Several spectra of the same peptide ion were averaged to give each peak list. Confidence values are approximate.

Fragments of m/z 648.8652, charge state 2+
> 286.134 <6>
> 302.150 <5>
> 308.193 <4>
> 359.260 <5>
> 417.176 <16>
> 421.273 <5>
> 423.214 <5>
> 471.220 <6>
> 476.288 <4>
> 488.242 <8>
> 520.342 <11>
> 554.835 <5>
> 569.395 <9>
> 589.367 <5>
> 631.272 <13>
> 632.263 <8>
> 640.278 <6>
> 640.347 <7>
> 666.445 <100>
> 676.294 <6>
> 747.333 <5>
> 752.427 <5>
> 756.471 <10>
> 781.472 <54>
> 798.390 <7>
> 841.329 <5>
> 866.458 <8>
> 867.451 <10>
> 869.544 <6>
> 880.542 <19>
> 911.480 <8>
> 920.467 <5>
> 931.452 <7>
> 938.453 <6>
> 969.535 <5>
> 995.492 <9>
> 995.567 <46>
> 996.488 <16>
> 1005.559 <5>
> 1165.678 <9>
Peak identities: 359.260 [y3 +LVK], 569.395 [y5 +PI], 666.445 [y6 +P], 781.472 [y7 +D], 880.542 [y8 +V], 995.567 [y9 +D], 554.835 [y10²⁺ +I], 1165.678 [y11 +G], 302.150 [b3 +MGI], 417.176 [b4 +D], 631.272 [b6 +VD], 938.453 [b9 +PPI], 640.347 [prec-NH3²⁺], 286.134 [internal GID], 308.193 [internal PPI], 421.273 [internal PPIL], 423.214 [internal DPPI], 520.342 [internal PPILV]
Putative IDs:
1. MGIDVDPPILVK (almost certain, 99%)
Residues whose order the peaks leave open: P8-I9, L10-K12

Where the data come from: organism=Zea mays. The peptide ions were fragmented by CID.